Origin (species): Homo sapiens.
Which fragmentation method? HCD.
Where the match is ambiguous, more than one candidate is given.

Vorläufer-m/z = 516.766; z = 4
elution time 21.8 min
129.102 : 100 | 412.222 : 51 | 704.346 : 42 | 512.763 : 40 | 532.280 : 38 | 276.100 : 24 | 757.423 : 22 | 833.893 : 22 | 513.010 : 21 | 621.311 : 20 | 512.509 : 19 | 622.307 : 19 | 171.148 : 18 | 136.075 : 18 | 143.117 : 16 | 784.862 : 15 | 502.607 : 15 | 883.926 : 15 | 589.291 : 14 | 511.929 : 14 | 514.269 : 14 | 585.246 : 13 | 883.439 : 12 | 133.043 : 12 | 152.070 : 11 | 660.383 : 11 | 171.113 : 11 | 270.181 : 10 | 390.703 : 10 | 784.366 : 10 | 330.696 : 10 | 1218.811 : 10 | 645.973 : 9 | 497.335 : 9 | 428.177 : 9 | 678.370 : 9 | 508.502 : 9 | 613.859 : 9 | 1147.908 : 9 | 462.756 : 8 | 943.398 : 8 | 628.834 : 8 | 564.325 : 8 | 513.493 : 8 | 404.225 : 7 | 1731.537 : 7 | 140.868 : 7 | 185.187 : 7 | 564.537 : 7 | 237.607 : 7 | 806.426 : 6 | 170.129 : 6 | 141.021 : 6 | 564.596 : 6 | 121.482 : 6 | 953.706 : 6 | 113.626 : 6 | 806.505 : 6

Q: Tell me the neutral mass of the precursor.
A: Neutral mass = 4 × (m/z − 1.00728) = 2063.035 Da.

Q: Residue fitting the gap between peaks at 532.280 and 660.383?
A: The two peaks differ by 128.103; this matches lysine (K), residue mass 128.095.

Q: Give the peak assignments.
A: [(404.23, "y3"), (532.28, "y4"), (660.38, "y5"), (330.70, "y5(2+)"), (412.22, "y6(2+)"), (704.35, "y11(2+)"), (784.37, "y12(2+)"), (833.89, "y13(2+)"), (883.44, "y14(2+)"), (589.29, "y14(3+)"), (622.31, "y15(3+)"), (497.34, "b5"), (621.31, "b11(2+)"), (514.27, "y4-H2O"), (806.43, "y6-NH3"), (512.51, "parent-NH3(4+)"), (270.18, "internal AVV"), (133.04, "imm C(cam)"), (136.08, "imm Y"), (512.76, "parent-NH3(4+) 13C"), (513.01, "parent-NH3(4+) 13C2"), (784.86, "y12(2+) 13C")]

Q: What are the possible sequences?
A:
- KAVVVC(+57.02)PKDEDYKQRTQ (confidence 90%)

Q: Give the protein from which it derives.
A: Heterogeneous nuclear ribonucleoprotein U (HNRNPU, Q00839), residues 602 to 618.

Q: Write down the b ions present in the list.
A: b5 and b11.

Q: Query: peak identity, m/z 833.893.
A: m/z 833.893 is assigned as y13(2+), that is, the last 13 residues (VCPKDEDYKQRTQ), charge 2+.